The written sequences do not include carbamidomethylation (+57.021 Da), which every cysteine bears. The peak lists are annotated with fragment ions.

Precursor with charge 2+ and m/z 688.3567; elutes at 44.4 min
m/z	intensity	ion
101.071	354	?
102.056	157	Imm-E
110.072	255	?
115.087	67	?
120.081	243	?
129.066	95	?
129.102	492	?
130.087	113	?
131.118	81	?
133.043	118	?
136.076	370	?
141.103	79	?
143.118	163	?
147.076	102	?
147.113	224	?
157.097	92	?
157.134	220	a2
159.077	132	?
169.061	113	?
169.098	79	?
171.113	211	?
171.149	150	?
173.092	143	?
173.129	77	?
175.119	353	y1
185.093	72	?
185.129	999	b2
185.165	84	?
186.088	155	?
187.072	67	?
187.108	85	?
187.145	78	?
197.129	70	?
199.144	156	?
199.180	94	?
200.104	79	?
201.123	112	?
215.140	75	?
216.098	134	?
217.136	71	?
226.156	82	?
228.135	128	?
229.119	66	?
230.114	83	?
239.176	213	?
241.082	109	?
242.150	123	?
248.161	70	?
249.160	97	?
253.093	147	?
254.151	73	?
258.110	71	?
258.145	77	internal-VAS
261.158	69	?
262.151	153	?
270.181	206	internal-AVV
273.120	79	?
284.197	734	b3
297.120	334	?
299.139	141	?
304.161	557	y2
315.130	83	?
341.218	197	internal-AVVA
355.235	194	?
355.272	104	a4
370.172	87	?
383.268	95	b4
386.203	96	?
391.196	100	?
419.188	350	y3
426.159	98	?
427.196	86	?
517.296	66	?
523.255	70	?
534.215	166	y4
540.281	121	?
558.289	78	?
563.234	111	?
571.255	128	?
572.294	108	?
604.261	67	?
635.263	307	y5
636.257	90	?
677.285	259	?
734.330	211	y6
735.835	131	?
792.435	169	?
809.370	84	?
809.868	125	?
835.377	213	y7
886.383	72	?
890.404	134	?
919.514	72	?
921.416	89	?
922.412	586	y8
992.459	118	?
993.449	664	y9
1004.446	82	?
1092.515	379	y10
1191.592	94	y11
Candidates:
#1 IAVVASTVTN(+0.98)DER (0.99)
Mods: deamidation on N10 | Chemical formula: C57H98N16O23 | Theoretical neutral mass: 1374.6991 Da | Precursor mass error: -0.2 ppm | Intensity explained: 40% | Bonds covered: 11 of 12 | Protein: Ribosomal protein L18 (GL50803_0011950, A8B4T7) | Organism: Giardia intestinalis | Neutral mass: 1374.699 Da | Stretches of unproven order: I1-A2

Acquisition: The sample was obtained from Giardia lamblia ATCC 50803. Proteomic comparison of two UV-mutagenesis-derived, in vitro selected metronidazole-resistant Giardia intestinalis lines (M1, M2) and a spontaneous sensitive revertant (M1NR) with their parental line WB-C6, to find changes underlying metronidazole resistance. Four replicates per line were grown without metronidazole; M1 was also grown with 20 µM metronidazole. Experimental condition: material: trophozoite cells; medium: TYI-S-33; strain: WB-C6; genotype: parental, metronidazole sensitive. The proteins underwent trypsin digestion. The peptide ions were fragmented by HCD; the mass spectrometer was Q Exactive Plus.